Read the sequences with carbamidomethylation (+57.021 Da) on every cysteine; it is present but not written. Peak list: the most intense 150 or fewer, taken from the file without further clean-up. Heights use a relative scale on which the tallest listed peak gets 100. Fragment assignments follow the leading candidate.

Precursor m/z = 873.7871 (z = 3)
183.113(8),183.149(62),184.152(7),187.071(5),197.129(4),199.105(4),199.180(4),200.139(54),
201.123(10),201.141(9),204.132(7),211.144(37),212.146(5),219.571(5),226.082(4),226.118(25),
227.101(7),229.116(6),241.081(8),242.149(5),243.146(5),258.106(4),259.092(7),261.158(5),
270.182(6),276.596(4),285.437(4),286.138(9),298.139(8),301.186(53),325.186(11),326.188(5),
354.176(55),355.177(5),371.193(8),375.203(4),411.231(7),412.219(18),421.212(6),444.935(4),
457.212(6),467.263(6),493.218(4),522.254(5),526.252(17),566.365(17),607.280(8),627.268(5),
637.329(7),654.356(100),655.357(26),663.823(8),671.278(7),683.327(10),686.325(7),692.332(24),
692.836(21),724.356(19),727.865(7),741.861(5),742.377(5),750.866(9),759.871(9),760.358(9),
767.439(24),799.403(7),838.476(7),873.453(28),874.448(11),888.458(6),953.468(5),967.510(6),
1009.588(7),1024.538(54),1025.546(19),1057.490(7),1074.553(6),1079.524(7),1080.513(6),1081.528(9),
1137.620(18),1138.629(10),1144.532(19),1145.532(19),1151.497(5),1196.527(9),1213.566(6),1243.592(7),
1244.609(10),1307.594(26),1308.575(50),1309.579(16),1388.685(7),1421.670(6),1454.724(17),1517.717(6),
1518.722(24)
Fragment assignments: [(204.132, "y2 +GK"), (301.186, "y3 +P"), (654.356, "y6 +PQQ"), (767.439, "y7 +L"), (838.476, "y8 +A"), (967.510, "y9 +E"), (1024.538, "y10 +G"), (1137.620, "y11 +L"), (493.218, "b9++"), (1213.566, "b11 +LD"), (607.280, "b11++"), (663.823, "b12++ +L"), (692.332, "b13++ +G"), (741.861, "b14++ +V"), (412.219, "y4-NH3"), (637.329, "y6-NH3"), (411.231, "y8-NH3++"), (226.082, "b2-NH3"), (671.278, "b6-NH3"), (1080.513, "b10-H2O"), (1196.527, "b11-NH3"), (683.327, "b13-H2O++"), (258.106, "int. GEA"), (270.182, "int. LGV"), (286.138, "int. DLG"), (298.139, "int. PEA"), (354.176, "int. PQQ"), (371.193, "int. LGEA"), (467.263, "int. LPQQ"), (526.252, "int. PEALD"), (355.177, "int. PQQ 13C"), (655.357, "y6 13C"), (692.836, "b13++ 13C"), (1025.546, "y10 13C"), (1138.629, "y11 13C")]
Sequence: QNGMKEPEALDLGVLGEALPQQPGK - almost certain
Modifications: none | Mass error: +0.8 ppm | Intensity explained: 45% | Bond coverage: 12 of 24 | Neutral mass: 2618.339 Da | Residues the ladder does not order: Q1-A9, L10-D11, P20-Q22, G24-K25

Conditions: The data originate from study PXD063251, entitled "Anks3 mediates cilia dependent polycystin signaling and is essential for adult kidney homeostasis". Source species: Mus musculus. The study asks how Anks3 mediates cilia-dependent polycystin signaling in the kidney. Anks3 was immunoprecipitated from primary kidney cell cultures of an inducible Pkd1 conditional mouse line, with (Pkd1 knockout) or without (wild type) in vitro doxycycline induction, three mice each. The Anks3 interactors and phosphorylation changes were compared by label-free proteomics. The sample: strain: Pkd1 flox/flox; Pax8rtTA; TetOCre; material: primary kidney cell culture; extract: anti-Anks3 immunoprecipitate, 75 kDa gel band. Enzyme: trypsin. Instrument = Q Exactive Plus.